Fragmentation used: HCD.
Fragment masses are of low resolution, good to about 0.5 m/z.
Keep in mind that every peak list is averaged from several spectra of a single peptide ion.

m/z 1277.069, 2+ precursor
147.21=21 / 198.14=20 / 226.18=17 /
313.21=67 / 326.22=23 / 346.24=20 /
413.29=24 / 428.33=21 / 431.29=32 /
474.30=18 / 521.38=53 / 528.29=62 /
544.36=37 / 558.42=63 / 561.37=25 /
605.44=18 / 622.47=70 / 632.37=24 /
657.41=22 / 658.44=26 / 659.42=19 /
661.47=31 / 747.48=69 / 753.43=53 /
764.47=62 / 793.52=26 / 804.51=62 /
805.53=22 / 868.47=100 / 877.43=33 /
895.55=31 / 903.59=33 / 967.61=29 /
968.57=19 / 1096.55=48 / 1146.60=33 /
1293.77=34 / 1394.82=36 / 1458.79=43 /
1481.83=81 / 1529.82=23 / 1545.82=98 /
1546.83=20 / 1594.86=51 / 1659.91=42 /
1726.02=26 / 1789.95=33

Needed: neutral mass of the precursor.
2552.123 Da; that is (m/z − 1.00728) times 2.

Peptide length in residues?
22 residues in total.

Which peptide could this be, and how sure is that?
DSQNTFAMLSTFNEVDMTNLM[Oxidation]K
ID confidence: 98%

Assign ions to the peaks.
868.47: y7, 1545.82: y13, 622.47: y5, 747.48: b7-NH3, 313.21: b3-H2O, 528.29: b5-H2O, 764.47: b7, 753.43: y6, 521.38: y4, 1096.55: y9, 1458.79: y12, 877.43: b8-H2O, 1789.95: y15, 895.55: b8 or y15²⁺, 967.61: y8, 428.33: b4-NH3, 147.21: y1, 1546.83: y13 13C, 968.57: y8 13C, 605.44: y5-NH3

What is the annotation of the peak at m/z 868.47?
m/z 868.47 represents y7, namely the last 7 residues (DMTNLMK), charge 1+.

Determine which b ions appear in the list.
b7.

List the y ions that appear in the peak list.
y1, y4, y5, y6, y7, y8, y9, y12, y13 and y15.